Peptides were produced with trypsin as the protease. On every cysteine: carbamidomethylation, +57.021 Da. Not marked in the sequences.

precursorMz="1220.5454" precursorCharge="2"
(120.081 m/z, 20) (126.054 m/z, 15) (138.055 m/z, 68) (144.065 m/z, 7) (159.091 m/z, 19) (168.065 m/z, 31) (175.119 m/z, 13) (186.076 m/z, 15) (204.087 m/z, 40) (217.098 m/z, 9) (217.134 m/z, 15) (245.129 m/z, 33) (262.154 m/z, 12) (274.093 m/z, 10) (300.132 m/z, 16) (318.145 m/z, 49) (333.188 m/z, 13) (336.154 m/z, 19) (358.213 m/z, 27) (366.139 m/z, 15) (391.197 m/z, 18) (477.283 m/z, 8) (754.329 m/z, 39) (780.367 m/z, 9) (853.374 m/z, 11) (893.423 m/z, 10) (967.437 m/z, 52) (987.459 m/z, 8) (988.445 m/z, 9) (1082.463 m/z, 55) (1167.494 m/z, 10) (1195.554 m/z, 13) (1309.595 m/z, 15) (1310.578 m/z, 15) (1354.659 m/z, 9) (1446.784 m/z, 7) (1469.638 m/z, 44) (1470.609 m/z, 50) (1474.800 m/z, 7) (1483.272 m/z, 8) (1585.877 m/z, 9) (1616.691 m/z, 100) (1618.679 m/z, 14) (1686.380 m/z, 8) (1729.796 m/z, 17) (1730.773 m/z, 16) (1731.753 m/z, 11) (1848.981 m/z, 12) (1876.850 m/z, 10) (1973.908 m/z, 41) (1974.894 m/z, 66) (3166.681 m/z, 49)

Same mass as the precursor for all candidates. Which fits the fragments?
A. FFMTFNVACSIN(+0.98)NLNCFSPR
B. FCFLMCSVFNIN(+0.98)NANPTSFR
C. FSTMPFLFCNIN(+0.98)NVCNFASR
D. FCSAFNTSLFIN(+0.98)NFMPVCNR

C, i.e. FSTMPFLFCNIN(+0.98)NVCNFASR. Ion matches (b and y): 2 for A, 1 for B, 15 for C and 2 for D.

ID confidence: firm
Fragment annotation: 175.119 y1 +R, 262.154 y2 +S, 333.188 y3 +A, 754.329 y6 +CNF, 967.437 y8 +NV, 1082.463 y9 +N(+0.98), 1195.554 y10 +I, 1309.595 y11 +N, 1469.638 y12 +C, 1616.691 y13 +F, 1729.796 y14 +L, 1876.850 y15 +F, 1973.908 y16 +P, 987.459 y16^2+, 336.154 b3 +FST, 245.129 y2-NH3, 217.098 b2-H2O, 318.145 b3-H2O, 358.213 internal-PFL, 120.081 Imm-F